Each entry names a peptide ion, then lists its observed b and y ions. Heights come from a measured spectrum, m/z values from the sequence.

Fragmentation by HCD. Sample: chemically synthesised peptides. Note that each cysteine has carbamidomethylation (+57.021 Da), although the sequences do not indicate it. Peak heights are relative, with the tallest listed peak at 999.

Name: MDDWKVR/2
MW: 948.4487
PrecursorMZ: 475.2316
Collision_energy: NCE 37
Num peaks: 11
175.119 539 y1
247.075 130 b2
274.187 320 y2
294.684 170 y4(2+)
352.198 90 y5(2+)
362.102 140 b3
402.282 569 y3
409.711 120 y6(2+)
588.362 999 y4
703.389 549 y5
818.416 789 y6

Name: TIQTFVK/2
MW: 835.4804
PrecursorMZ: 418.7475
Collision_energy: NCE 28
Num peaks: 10
147.113 90 y1
215.139 220 b2
246.181 80 y2
311.682 20 y5(2+)
343.198 20 b3
368.224 50 y6(2+)
393.250 80 y3
494.297 190 y4
622.356 999 y5
735.440 100 y6

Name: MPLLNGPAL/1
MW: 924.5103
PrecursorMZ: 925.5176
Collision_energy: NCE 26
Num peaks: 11
229.101 70 b2
300.192 340 y3
342.185 390 b3
357.213 250 y4
455.269 360 b4
471.256 599 y5
569.312 999 b5
584.340 390 y6
626.333 829 b6
697.424 130 y7
794.423 519 b8

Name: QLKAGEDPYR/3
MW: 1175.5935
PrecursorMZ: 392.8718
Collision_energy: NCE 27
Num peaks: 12
175.119 120 y1
218.121 340 y3(2+)
275.635 40 y4(2+)
338.182 200 y2
435.235 999 y3
468.233 70 y8(2+)
524.775 20 y9(2+)
550.262 120 y4
627.346 20 b6
679.305 10 y5
736.326 70 y6
807.363 80 y7

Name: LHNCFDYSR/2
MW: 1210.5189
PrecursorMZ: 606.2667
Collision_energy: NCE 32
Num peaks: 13
175.119 70 y1
251.150 559 b2
262.151 10 y2
365.193 60 b3
425.214 170 y3
525.224 10 b4
540.241 40 y4
549.725 639 y8(2+)
687.310 80 y5
787.319 20 b6
847.340 250 y6
961.383 999 y7
1098.442 10 y8

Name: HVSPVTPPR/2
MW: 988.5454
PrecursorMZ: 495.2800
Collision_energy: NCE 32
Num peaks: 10
175.119 10 y1
237.135 629 b2
324.167 90 b3
333.700 30 y6(2+)
369.224 70 y3
470.272 30 y4
569.341 20 y5
666.393 290 y6
753.425 999 y7
852.494 190 y8

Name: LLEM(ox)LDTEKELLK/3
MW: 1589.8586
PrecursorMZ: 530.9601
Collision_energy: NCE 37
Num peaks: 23
147.113 999 y1
227.175 500 b2
260.197 549 y2
315.713 10 y5(2+)
356.218 110 b3
373.281 290 y3
430.758 210 y7(2+)
502.324 320 y4
503.253 80 b4
544.814 210 y9(2+)
616.337 20 b5
618.331 270 y10(2+)
630.419 370 y5
666.342 10 b11(2+)
682.853 150 y11(2+)
731.364 20 b6
739.395 80 y12(2+)
759.461 210 y6
860.509 420 y7
975.536 589 y8
1088.620 400 y9
1218.592 60 b10
1235.655 40 y10

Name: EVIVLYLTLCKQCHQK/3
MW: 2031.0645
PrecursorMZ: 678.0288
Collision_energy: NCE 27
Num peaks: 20
147.113 130 y1
229.118 290 b2
275.171 50 y2
342.202 130 b3
441.271 50 b4
494.726 20 y7(2+)
551.268 20 y8(2+)
572.261 40 y4
601.792 130 y9(2+)
658.334 270 y10(2+)
700.320 50 y5
739.866 779 y11(2+)
796.408 999 y12(2+)
828.414 40 y6
845.942 759 y13(2+)
902.484 599 y14(2+)
952.018 20 y15(2+)
988.445 90 y7
1101.529 40 y8
1202.577 40 y9

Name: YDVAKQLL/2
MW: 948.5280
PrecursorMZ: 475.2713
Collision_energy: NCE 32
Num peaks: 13
132.102 490 y1
245.186 110 y2
279.098 999 b2
373.245 150 y3
378.166 190 b3
449.203 130 b4
501.340 310 y4
572.377 400 y5
577.298 70 b5
671.445 310 y6
705.357 370 b6
786.472 240 y7
818.441 160 b7

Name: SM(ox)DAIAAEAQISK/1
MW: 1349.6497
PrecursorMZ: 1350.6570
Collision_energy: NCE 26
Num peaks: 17
421.139 260 b4
475.287 410 y4
534.223 170 b5
546.325 999 y5
605.260 190 b6
675.367 440 y6
676.297 390 b7
746.404 579 y7
805.340 410 b8
817.441 749 y8
876.377 539 b9
930.525 150 y9
1001.563 549 y10
1004.435 679 b10
1116.589 150 y11
1117.519 889 b11
1204.551 270 b12

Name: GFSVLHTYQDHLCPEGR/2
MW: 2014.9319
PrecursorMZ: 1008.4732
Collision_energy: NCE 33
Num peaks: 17
175.119 184 y1
232.140 237 y2
292.129 368 b3
458.236 394 y4
618.266 394 y5
641.341 210 b6
731.350 210 y6
742.388 210 b7
756.836 473 y12(2+)
813.378 184 y13(2+)
868.409 999 y7
906.428 79 y15(2+)
983.436 263 y8
1111.495 289 y9
1148.537 53 b10
1375.606 552 y11
1512.665 368 y12

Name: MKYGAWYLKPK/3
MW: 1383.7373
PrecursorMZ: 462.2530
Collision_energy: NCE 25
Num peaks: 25
147.113 50 y1
243.176 60 y4(2+)
244.166 320 y2
260.143 130 b2
276.136 10 b5(2+)
324.708 150 y5(2+)
369.176 90 b6(2+)
372.261 190 y3
417.747 110 y6(2+)
423.206 40 b3
450.707 50 b7(2+)
453.266 50 y7(2+)
481.777 150 y8(2+)
485.345 490 y4
551.265 90 b5
563.308 999 y9(2+)
627.356 549 y10(2+)
648.408 470 y5
737.344 180 b6
834.487 90 y6
900.407 50 b7
905.524 30 y7
962.546 60 y8
1013.491 20 b8
1125.609 20 y9

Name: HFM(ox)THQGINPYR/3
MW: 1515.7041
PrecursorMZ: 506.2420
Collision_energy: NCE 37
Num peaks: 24
175.119 360 y1
218.121 20 y3(2+)
285.135 350 b2
335.642 70 b5(2+)
338.182 40 y2
399.671 170 b6(2+)
428.182 190 b7(2+)
432.170 40 b3
435.235 529 y3
484.724 20 b8(2+)
492.754 160 y8(2+)
533.218 160 b4
541.745 70 b9(2+)
543.278 20 y9(2+)
549.278 490 y4
616.796 10 y10(2+)
662.362 170 y5
670.277 120 b5
719.383 999 y6
798.335 20 b6
847.442 500 y7
855.357 20 b7
984.501 100 y8
1085.549 50 y9